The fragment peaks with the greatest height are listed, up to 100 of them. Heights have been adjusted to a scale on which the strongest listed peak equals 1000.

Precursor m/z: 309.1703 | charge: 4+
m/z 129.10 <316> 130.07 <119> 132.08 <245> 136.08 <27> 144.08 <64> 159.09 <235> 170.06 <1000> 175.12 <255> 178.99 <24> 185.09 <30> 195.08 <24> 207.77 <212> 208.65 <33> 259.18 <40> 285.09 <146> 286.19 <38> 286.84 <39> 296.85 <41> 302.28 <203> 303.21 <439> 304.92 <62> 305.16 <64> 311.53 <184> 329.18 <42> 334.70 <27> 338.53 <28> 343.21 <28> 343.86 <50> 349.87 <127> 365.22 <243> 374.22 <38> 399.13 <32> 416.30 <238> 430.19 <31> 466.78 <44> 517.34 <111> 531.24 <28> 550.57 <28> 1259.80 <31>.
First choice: WDGKETTIKR (99%)
Molecular formula: C54H88N16O17 | Bond coverage: 7 of 9 | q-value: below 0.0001 | Protein: Myelin P2 protein (PMP2, P02689) | Protein positions: 98-107 | Order not shown by the fragments: G3-K4, E5-T6
Peak assignments:
ion	m/z
Imm-W	159.09
y1	175.12
y3(2+)	208.65
y4(2+)	259.18
y2-NH3	286.19
y2	303.21
parent-NH3(4+)	304.92
parent-NH3(4+) 13C	305.16
y8(3+)	311.53
y9(3+)	349.87
y6-H2O(2+)	365.22
y6(2+)	374.22
y3	416.30
internal DGKE	430.19
y8(2+)	466.78
y4	517.34

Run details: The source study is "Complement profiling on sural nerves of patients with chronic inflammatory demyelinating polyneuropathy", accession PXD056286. Sample from Homo sapiens. Protease: trypsin. The instrument in this experiment was Q Exactive HF; ions were fragmented by HCD.